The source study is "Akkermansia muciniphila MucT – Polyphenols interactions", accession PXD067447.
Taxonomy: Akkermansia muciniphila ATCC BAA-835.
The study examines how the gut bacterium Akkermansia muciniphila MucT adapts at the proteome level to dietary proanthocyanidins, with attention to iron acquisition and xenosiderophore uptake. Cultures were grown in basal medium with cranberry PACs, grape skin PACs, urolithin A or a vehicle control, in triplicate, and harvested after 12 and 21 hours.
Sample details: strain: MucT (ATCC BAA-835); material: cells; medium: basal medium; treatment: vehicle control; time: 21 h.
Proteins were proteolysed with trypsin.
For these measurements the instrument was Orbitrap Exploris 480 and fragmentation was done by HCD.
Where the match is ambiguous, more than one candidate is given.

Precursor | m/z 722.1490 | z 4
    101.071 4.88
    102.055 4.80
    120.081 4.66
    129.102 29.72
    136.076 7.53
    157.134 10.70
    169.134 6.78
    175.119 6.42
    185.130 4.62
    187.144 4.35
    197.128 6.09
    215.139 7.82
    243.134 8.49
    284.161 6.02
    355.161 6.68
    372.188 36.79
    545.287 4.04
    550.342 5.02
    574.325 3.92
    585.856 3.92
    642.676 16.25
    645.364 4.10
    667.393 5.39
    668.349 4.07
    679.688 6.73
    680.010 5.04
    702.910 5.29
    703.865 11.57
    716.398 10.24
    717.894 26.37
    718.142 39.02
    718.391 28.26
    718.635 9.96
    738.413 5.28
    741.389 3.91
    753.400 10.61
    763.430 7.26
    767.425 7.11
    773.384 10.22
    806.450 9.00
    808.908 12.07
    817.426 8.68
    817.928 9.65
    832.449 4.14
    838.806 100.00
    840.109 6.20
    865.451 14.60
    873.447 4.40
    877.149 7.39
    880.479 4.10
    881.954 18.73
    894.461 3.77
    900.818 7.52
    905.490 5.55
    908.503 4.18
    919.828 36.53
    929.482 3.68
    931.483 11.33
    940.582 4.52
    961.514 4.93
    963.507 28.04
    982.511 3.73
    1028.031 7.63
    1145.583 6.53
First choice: KGADPESVGRLLEEAYAAAPFVRLLGR
Conf.: 0.99
PTMs: none
Formula: C129H209N37O38
Theoretical neutral mass: 2884.5559 Da
Precursor error: +3.8 ppm
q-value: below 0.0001
From protein: N-acetyl-gamma-glutamyl-phosphate reductase (argC, B2UKZ6)
Taxon: Akkermansia muciniphila
Explained peaks:
y1	175.12
y10^2+	550.34
y11^2+	585.86
y12^2+	667.39
y13^2+	702.91
y14^2+	767.43
y21^3+	763.43
y22^3+	806.45
y23^3+	838.81
y24^3+	877.15
y25^3+	900.82
y26^3+	919.83
b4	372.19
b14^2+	741.39
b18^2+	929.48
y8-NH3	940.58
b3-H2O^2+	120.08
b4-NH3	355.16
b13-NH3^2+	668.35
precursor-NH3^4+	717.89
int LE-CO	215.14
int LE	243.13
immonium E	102.06
immonium Y	136.08
precursor-NH3^4+ 13C	718.14
precursor-NH3^4+ 13C2	718.39
precursor-NH3^4+ 13C3	718.64